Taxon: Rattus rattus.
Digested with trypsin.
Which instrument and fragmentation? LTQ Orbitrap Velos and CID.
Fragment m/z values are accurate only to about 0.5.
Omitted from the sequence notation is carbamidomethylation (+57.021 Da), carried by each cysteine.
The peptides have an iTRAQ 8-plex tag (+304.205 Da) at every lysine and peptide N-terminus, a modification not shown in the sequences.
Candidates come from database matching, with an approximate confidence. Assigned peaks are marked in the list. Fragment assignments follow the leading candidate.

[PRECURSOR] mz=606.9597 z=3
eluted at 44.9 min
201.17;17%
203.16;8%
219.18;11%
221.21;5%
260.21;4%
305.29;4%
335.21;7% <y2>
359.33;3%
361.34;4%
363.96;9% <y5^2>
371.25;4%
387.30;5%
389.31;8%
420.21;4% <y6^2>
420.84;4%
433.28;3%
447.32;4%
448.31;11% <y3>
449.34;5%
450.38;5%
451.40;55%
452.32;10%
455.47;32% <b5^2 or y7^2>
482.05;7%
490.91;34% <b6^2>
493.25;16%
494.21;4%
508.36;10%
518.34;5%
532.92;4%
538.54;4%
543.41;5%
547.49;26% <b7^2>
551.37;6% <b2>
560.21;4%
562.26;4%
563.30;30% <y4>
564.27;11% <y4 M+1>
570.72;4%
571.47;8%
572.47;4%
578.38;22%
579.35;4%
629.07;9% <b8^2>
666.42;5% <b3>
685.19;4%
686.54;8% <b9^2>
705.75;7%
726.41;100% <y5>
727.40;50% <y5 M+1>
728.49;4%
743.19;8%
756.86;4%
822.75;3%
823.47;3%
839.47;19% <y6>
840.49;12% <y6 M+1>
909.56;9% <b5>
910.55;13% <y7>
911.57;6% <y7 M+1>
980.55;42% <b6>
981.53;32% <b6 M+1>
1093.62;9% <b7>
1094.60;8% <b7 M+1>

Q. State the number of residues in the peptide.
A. Residues: 12.

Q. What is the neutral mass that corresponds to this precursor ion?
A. Using (m/z − 1.00728) × 3, the mass is 1817.857 Da.

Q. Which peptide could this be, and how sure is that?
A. M(+15.99)VDNEAIYDICR - 0.99

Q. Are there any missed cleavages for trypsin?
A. There are none.

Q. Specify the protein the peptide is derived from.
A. Tubulin alpha-8 chain (Tuba8, Q6AY56, Rattus norvegicus), residues 203 to 214; the same sequence is also encoded elsewhere (other genes: 9).

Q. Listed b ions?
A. b2, b3, b5, b6, b7, b8 and b9.